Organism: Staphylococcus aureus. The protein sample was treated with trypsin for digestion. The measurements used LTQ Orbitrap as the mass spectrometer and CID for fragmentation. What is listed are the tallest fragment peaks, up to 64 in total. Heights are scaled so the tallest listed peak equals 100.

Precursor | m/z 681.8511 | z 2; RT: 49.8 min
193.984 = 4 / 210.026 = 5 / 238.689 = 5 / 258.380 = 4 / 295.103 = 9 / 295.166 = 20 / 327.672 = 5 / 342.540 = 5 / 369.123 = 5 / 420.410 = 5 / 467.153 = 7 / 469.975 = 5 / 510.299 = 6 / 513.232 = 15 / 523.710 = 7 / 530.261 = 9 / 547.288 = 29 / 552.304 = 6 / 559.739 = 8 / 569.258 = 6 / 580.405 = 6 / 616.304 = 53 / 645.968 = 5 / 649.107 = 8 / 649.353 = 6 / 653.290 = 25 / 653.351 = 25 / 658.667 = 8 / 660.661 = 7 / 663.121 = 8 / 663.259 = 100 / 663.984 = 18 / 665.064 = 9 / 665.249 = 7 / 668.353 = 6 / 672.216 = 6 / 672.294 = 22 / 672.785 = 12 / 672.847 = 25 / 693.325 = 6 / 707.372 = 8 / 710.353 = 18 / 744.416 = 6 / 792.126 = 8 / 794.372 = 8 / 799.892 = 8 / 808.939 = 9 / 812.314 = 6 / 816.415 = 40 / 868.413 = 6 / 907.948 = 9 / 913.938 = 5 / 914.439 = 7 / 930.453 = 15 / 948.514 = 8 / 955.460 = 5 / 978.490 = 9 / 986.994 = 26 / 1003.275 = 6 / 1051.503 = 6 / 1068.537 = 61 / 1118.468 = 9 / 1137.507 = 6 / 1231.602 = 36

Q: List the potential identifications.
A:
* YVGNIYTGSLYL [99%]

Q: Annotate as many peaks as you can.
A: 295.166 is y2 | 552.304 is y5 | 653.351 is y6 | 816.415 is y7 | 547.288 is b5 | 710.353 is b6 | 868.413 is b8 | 955.460 is b9 | 1068.537 is b10 | 1231.602 is b11 | 530.261 is b5-NH3 | 693.325 is b6-NH3 | 794.372 is b7-NH3 | 1051.503 is b10-NH3 | 672.847 is precursor-H2O++